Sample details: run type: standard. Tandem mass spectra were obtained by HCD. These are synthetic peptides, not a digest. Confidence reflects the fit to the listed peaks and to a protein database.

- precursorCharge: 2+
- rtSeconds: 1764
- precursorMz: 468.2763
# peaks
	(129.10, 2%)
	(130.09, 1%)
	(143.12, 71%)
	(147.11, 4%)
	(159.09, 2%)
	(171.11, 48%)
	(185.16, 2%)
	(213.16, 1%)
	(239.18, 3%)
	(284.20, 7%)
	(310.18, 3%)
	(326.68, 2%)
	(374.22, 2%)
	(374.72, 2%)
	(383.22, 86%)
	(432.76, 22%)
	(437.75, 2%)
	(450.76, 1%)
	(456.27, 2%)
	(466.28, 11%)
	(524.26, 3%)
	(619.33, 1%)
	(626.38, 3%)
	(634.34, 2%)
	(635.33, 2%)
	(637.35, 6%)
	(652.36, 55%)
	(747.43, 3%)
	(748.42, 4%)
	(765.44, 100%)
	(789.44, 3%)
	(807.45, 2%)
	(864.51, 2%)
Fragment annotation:
147.11,y1
310.18,y2
466.28,y3
652.36,y4
326.68,y4(2+)
765.44,y5
383.22,y5(2+)
864.51,y6
432.76,y6(2+)
171.11,b2
284.20,b3
626.38,b5
789.44,b6
129.10,y1-H2O
130.09,y1-NH3
634.34,y4-H2O
635.33,y4-NH3
748.42,y5-NH3
143.12,a2
185.16,internal VL-CO
213.16,internal VL
456.27,internal LWR
619.33,internal LWRY
159.09,imm W
ID: AVLWRYK
Assignment confidence: 0.99
PTMs: none
Molecular formula: C46H70N12O9
Mass error: -0.9 ppm
Explained intensity: 95%
Precursor neutral mass: 934.538 Da